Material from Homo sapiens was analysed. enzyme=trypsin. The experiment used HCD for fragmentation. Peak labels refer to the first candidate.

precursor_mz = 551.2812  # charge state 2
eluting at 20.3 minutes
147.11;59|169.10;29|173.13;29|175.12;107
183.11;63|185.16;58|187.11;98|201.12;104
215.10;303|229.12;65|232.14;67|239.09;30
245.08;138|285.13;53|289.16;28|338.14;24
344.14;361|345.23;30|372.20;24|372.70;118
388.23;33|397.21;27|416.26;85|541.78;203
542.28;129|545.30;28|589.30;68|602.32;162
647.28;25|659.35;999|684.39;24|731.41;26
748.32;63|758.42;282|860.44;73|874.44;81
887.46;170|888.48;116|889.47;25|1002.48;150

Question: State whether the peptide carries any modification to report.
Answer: Yes, deamidation on N2.

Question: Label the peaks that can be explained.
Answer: y1 +R 175.12, y2 +N 289.16, y3 +V 388.23, y5 +VD 602.32, y6 +G 659.35, y7 +V 758.42, y8 +E 887.46, y9 +N[Deamidated] 1002.48, b2 +VN[Deamidated] 215.10, b3 +E 344.14, a2 187.11, precursor-H2O^2+ 542.28, internal EV-CO 201.12, internal EV 229.12, internal N[Deamidated]E 245.08

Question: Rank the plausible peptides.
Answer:
- VN[Deamidated]EVGVDVNR | confident, 99%

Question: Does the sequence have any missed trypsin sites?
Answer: Zero.

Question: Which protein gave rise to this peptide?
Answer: Transcription elongation factor SPT6 (SUPT6H, Q7KZ85), residues 966 to 975.

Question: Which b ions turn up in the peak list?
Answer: b2 and b3.